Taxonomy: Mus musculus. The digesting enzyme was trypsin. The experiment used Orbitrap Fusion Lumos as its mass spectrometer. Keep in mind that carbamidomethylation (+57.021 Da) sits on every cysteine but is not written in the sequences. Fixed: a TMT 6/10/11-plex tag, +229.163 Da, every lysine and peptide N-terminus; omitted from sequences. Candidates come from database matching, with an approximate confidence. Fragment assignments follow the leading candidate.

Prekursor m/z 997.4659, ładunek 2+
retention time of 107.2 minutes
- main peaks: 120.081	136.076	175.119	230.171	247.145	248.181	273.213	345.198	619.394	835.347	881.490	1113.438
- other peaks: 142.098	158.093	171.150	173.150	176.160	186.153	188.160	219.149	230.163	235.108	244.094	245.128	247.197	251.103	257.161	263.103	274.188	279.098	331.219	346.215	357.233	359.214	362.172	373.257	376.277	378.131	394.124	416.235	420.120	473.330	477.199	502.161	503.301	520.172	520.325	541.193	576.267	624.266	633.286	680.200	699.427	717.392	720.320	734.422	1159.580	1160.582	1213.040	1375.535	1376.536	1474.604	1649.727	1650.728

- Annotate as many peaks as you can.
  175.119  y1 +R
274.188  y2 +V
373.257  y3 +V
520.325  y4 +F
619.394  y5 +V
734.422  y6 +D
881.490  y7 +F
1159.580  y9 +YD
1649.727  y14
345.198  b1 +N[+0.9840]
416.235  b2 +A
576.267  b3 +C
633.286  b4 +G
720.320  b5 +S
835.347  b6 +D
1113.438  b8 +YD
1375.535  b10 +FD
1474.604  b11 +V
158.093  y1-NH3
257.161  y2-NH3
503.301  y4-NH3
717.392  y6-NH3
219.149  internal VF-CO
235.108  internal DF-CO
247.145  internal VF
251.103  internal DY-CO
263.103  internal DF
279.098  internal DY
346.215  internal VFV
362.172  internal FDV
378.131  internal DFD
394.124  internal DYD
420.120  internal CGSD
477.199  internal DFDV
541.193  internal DYDF
120.081  immonium F
136.076  immonium Y
230.171  tag ion
1160.582  y9 M+1
1376.536  b10 M+1
1650.728  y14 M+1

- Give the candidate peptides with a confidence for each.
  N[+0.9840]ACGSDYDFDVFVVR [secure]

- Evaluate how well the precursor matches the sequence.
  The calculated value is m/z 997.4618, and the resulting error is +4.1 ppm.